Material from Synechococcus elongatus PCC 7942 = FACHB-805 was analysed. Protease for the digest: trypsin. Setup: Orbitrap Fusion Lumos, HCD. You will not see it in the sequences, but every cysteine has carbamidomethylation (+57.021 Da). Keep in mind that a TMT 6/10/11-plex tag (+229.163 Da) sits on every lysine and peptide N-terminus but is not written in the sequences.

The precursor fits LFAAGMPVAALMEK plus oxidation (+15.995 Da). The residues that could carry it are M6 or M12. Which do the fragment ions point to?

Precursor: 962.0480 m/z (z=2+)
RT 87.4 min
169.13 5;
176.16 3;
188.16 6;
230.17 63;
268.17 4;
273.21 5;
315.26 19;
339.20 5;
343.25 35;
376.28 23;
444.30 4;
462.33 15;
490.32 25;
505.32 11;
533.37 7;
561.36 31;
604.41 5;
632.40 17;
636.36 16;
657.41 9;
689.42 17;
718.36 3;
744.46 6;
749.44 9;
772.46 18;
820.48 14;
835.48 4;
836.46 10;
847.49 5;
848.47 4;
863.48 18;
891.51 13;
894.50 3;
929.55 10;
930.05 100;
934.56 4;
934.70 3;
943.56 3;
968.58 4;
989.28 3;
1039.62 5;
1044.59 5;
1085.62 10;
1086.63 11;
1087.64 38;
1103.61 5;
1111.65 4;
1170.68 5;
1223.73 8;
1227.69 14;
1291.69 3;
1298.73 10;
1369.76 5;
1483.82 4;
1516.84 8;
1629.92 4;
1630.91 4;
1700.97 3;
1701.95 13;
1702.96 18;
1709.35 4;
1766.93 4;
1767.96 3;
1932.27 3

The fragment evidence, y3 at 636.36, y4 at 749.44 and y6 at 891.51, agrees with M6 but not with M12. The peptide is LFAAGM[Oxidation]PVAALMEK; the site is M6.

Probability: 0.99
Fragment ions: {"y1": 376.28, "y2": 505.32, "y3": 636.36, "y4": 749.44, "y5": 820.48, "y6": 891.51, "y8": 1087.64, "y10": 1291.69, "b1": 343.25, "b2": 490.32, "b3": 561.36, "b4": 632.40, "b5": 689.42, "b6": 836.46, "b9": 1103.61, "y9-CH4SO": 1170.68, "y10-CH4SO": 1227.69, "y11-CH4SO": 1298.73, "y12-CH4SO": 1369.76, "y13-CH4SO": 1516.84, "b6-CH4SO": 772.46, "b8-CH4SO": 968.58, "b9-CH4SO": 1039.62, "b11-CH4SO": 1223.73, "b13-CH4SO": 1483.82, "a1": 315.26, "a2": 462.33, "a3": 533.37, "a4": 604.41, "p-CH4SO++": 930.05, "int PVA": 268.17, "int PVAA": 339.20, "cleaved tag": 230.17}